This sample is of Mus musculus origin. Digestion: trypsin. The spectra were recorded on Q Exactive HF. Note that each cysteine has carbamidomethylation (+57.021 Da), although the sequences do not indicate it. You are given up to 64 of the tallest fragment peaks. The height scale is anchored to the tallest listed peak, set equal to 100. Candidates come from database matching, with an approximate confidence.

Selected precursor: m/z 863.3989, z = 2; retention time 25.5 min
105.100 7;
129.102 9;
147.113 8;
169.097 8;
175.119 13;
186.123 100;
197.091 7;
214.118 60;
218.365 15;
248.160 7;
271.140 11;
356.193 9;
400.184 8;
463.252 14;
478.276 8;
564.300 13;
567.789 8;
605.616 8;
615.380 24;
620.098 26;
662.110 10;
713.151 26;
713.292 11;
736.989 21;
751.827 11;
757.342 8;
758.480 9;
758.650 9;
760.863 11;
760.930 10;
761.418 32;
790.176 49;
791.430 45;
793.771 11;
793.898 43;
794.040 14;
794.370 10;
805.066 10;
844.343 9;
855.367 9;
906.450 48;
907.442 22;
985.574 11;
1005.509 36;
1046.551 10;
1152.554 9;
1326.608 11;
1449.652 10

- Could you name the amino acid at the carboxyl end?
  Lysine (K).

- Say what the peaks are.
  y1 (147.113); y2 (248.160); y4 (463.252); y5 (564.300); y8 (791.430); y9 (906.450); y10 (1005.509); y11 (1152.554); y13 (1326.608); b2 (214.118); b3 (271.140); b4 (400.184); y1-H2O (129.102); b2-NH3 (197.091); a2 (186.123)

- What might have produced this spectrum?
  NVGESSM(+15.99)VN(+0.98)GGLTSQTK
Assignment confidence: 0.99
Other candidates: none found

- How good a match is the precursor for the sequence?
  Referenced to the computed m/z of 863.4016, the error is -3.2 ppm.

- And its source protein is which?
  Protein spire homolog 1 (Spire1, Q52KF3), residues 261 to 277.

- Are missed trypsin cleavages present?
  No missed sites.